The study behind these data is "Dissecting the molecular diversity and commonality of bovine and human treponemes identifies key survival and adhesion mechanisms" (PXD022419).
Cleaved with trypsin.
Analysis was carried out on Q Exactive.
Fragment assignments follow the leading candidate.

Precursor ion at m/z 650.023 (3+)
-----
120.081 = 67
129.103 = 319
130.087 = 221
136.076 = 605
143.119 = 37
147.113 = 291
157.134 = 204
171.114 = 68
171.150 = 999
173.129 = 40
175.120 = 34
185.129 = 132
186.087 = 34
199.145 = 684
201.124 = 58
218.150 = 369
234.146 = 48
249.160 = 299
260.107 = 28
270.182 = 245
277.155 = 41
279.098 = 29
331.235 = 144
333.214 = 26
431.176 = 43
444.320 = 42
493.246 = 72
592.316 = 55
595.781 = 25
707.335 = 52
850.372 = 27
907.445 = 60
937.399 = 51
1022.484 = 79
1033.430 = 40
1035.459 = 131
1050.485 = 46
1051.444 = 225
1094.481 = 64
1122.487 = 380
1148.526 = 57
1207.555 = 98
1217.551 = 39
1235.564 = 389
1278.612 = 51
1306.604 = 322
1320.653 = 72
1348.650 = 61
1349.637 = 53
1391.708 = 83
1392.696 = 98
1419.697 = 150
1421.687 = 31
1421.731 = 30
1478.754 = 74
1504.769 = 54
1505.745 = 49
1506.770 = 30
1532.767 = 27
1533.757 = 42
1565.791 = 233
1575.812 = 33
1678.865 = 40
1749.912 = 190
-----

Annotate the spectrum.
147.113	y1
218.150	y2
331.235	y3
444.320	y4
1421.731	y13
1478.754	y14
1565.791	y15
1678.865	y16
1749.912	y17
199.145	b2
270.182	b3
129.103	y1-H2O
130.087	y1-NH3
201.124	y2-NH3
171.150	a2
143.119	int VA-CO
157.134	int AL-CO
171.114	int VA
185.129	int AL
186.087	int AN
136.076	imm(Y)

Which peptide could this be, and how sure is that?
1. VVALSGGYSREEANALLAK [very strong]
Likely co-fragmented peptide: LYDSLDVC[Carbamidomethyl]VSK/2 at m/z 649.82, with y2 234.146, b2 277.155, y3 333.214, y4 493.246, y5 592.316, y9 1022.484